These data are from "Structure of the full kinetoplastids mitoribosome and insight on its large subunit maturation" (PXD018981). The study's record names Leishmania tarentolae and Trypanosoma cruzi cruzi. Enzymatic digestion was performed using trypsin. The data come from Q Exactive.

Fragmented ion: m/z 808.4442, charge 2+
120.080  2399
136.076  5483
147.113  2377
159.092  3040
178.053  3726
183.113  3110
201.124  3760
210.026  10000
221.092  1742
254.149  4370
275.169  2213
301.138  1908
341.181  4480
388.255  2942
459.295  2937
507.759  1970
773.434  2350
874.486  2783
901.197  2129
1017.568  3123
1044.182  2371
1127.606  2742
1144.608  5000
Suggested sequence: LSASIQAATWQAIQK
Confidence: 0.99
Elemental formula: C72H118N20O22; Theoretical neutral mass: 1614.8730 Da; Matched intensity: 55%; Protein match: Uncharacterized protein (LtaPh_0305800, A0A640K7D3); Residues: 173-187; Taxon: Leishmania tarentolae; Neutral mass: 1614.874 Da; Residues whose order the peaks leave open: L1-S2, A3-I5, Q6-A8, W10-Q11
Peak identities: 147.113: y1 | 159.092: W immonium | 183.113: b2-H2O | 201.124: b2 | 254.149: b3-H2O | 275.169: y2 | 341.181: b4-H2O | 388.255: y3 | 459.295: y4 | 773.434: y6 | 874.486: y7 | 1127.606: y10-NH3 | 1144.608: y10